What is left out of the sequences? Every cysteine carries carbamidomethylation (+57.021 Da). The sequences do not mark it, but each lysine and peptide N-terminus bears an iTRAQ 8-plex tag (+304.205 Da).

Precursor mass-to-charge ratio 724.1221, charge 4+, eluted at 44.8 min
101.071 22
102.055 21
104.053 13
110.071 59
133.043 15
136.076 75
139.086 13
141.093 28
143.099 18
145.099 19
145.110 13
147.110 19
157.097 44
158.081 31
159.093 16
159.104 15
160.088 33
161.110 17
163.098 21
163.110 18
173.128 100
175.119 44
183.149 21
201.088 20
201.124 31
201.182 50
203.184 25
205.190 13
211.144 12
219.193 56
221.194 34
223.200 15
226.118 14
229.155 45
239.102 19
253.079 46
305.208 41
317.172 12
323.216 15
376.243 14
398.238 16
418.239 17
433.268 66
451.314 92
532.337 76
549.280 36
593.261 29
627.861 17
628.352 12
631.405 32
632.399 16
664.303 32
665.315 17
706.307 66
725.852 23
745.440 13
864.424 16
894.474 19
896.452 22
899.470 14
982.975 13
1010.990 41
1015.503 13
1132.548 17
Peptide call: QVVNQGGDALSREELESLDMAATR
Posterior probability: 99%
Modified residues: only the fixed ones
Precursor mass error: +1.3 ppm
Bond coverage: 12 of 23
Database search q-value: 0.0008
Organism: Penaeus vannamei
Measured neutral mass: 2892.459 Da
Stretches of unproven order: G6-D8, A9-E14, L15-E16, S17-L18, A21-T23
Peaks accounted for: 175.119 = y1+, 418.239 = y4+, 549.280 = y5+, 664.303 = y6+, 864.424 = y8+, 896.452 = y16++, 1010.990 = y19++, 433.268 = b1+, 532.337 = b2+, 631.405 = b3+, 745.440 = b4+, 894.474 = b14++, 101.071 = imm Q, 102.055 = imm E, 104.053 = imm M

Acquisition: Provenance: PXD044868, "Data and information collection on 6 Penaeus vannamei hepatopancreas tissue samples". Source species: Penaeus vannamei. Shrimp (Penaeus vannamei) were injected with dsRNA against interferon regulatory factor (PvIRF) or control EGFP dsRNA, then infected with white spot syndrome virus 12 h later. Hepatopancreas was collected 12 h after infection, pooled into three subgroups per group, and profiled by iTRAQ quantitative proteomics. Sample details: material: hepatopancreas; treatment: white spot syndrome virus infection; time: 12 h post infection. enzyme=trypsin. Measurements were performed with Q Exactive HF as the instrument.